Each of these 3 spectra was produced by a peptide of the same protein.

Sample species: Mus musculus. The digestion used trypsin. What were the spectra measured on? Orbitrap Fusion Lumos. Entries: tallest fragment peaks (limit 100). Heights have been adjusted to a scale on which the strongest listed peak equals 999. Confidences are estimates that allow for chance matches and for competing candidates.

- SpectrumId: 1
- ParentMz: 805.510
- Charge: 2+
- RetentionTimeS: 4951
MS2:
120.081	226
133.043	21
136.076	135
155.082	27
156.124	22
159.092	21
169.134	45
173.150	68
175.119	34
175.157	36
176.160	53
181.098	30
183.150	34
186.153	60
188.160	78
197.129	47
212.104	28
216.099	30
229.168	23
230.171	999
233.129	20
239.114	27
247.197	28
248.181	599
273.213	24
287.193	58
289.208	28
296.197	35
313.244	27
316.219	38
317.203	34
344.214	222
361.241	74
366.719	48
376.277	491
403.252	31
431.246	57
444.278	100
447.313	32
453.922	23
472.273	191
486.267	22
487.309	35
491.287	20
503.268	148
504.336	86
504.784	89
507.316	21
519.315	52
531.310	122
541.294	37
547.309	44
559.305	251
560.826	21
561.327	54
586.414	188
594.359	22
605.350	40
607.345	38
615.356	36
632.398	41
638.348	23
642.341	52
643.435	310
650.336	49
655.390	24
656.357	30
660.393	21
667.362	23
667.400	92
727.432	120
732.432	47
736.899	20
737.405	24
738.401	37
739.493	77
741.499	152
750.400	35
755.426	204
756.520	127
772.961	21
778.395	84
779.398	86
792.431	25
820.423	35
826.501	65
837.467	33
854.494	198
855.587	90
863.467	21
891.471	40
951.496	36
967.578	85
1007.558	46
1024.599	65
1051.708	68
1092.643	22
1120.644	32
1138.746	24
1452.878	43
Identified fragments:
- y1 +K[TMT6plex], 376.277
- y3 +PI, 586.414
- y4 +G, 643.435
- y5 +L, 756.520
- y6 +V, 855.587
- y8 +PV, 1051.708
- y9 +S, 1138.746
- b1 +[TMT6plex]-N, 344.214
- b2 +Q, 472.273
- b3 +S, 559.305
- b4 +P, 656.357
- b5 +V, 755.426
- b6 +V, 854.494
- b7 +L, 967.578
- b8 +G, 1024.599
- y5-NH3, 739.493
- b3-H2O, 541.294
- b4-H2O, 638.348
- b5-NH3, 738.401
- b6-NH3, 837.467
- a1, 316.219
- a2, 444.278
- a3, 531.310
- a5, 727.432
- a6, 826.501
- PVV internal, 296.197
- intact tag, 230.171
Sequences that fit: {"[TMT6plex]-NQSPVVLGPIK[TMT6plex]": "99%"}

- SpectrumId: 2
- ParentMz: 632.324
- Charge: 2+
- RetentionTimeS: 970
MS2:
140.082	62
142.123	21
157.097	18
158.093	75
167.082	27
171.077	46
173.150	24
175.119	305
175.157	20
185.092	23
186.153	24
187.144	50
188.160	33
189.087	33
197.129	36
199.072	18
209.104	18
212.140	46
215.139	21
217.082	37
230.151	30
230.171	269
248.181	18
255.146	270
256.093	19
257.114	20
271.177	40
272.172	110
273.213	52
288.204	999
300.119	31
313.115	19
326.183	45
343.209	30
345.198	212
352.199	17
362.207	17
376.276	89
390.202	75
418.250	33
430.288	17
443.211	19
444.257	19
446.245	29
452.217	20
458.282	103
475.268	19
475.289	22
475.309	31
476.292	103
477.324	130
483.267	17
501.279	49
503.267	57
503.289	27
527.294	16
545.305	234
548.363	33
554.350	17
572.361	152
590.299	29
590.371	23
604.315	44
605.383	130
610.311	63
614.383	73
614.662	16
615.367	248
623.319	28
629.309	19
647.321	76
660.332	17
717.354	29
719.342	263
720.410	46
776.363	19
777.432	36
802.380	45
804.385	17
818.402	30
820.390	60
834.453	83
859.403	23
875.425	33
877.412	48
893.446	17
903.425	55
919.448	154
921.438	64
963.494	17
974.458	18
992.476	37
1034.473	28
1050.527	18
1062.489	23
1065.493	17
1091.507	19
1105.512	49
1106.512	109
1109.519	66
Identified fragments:
- y1 +R, 175.119
- y2 +P, 272.172
- y3 +A, 343.209
- y4 +T, 444.257
- y5 +T, 545.305
- y6 +D, 660.332
- y8 +GT, 818.402
- y9 +T, 919.448
- b1 +[TMT6plex]-D, 345.198
- b2 +T, 446.245
- b3 +G, 503.267
- b4 +T, 604.315
- b5 +D, 719.342
- b6 +T, 820.390
- b7 +T, 921.438
- b8 +A, 992.476
- y1-NH3, 158.093
- y2-NH3, 255.146
- y3-NH3, 326.183
- y5-H2O, 527.294
- b6-H2O, 802.380
- b7-H2O, 903.425
- b8-H2O, 974.458
- a2, 418.250
- a3, 475.268
- a7, 893.446
- prec-H2O++, 623.319
- intact tag, 230.171
Sequences that fit: {"[TMT6plex]-DTGTDTTAPR": "99%"}

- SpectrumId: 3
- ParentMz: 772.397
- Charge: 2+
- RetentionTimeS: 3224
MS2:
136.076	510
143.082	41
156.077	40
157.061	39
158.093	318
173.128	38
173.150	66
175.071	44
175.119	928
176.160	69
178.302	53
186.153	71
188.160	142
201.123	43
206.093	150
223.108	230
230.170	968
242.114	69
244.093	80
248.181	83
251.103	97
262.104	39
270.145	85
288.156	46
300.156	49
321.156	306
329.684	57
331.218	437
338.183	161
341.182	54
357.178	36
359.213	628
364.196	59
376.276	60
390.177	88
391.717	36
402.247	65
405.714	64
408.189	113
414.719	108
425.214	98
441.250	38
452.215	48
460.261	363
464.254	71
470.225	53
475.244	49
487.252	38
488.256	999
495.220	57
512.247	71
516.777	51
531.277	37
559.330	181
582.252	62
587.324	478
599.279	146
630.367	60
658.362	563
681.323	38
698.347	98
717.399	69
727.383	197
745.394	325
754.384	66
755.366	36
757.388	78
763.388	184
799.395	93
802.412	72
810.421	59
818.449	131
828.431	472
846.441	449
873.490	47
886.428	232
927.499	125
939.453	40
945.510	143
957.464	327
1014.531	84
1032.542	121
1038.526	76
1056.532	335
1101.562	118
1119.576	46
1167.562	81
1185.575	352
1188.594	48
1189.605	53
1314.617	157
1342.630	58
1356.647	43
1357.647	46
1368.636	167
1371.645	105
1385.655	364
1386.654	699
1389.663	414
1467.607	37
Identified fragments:
- y1 +R, 175.119
- y2 +Y, 338.183
- y3 +S, 425.214
- y4 +S, 512.247
- y5 +S, 599.279
- y6 +V, 698.347
- y7 +T, 799.395
- y8 +S, 886.428
- y9 +A, 957.464
- y10 +V, 1056.532
- y11 +E, 1185.575
- b1 +[TMT6plex]-E, 359.213
- b2 +E, 488.256
- b3 +V, 587.324
- b4 +A, 658.362
- b5 +S, 745.394
- b6 +T, 846.441
- b7 +V, 945.510
- b8 +S, 1032.542
- b9 +S, 1119.576
- y1-NH3, 158.093
- y2-NH3, 321.156
- y3-NH3, 408.189
- y4-NH3, 495.220
- y5-NH3, 582.252
- y6-NH3, 681.323
- y9-H2O, 939.453
- y10-H2O, 1038.526
- y11-H2O, 1167.562
- b5-H2O, 727.383
- b6-H2O, 828.431
- b7-H2O, 927.499
- b8-H2O, 1014.531
- b9-H2O, 1101.562
- b10-H2O, 1188.594
- a1, 331.218
- a2, 460.261
- a3, 559.330
- a4, 630.367
- a5, 717.399
- a6, 818.449
- prec-H2O++, 763.388
- SS-H2O internal, 157.061
- TV-CO internal, 173.128
- SS internal, 175.071
- TV internal, 201.123
- SY-CO internal, 223.108
- SSS-H2O internal, 244.093
- SY internal, 251.103
- SSS internal, 262.104
- STV-H2O internal, 270.145
- STV internal, 288.156
- EVA internal, 300.156
- imm Y, 136.076
- intact tag, 230.170
- b10-H2O M+1, 1189.605
Sequences that fit: {"[TMT6plex]-EEVASTVSSSYR": "99%"}

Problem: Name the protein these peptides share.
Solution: Microtubule-associated protein 6 (Map6, Q7TSJ2).

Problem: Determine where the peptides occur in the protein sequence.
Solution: EEVASTVSSSYR (420-431), DTGTDTTAPR (773-782), NQSPVVLGPIK (830-840).

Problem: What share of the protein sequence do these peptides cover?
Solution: They cover 4% of the protein, 33 of its 906 residues.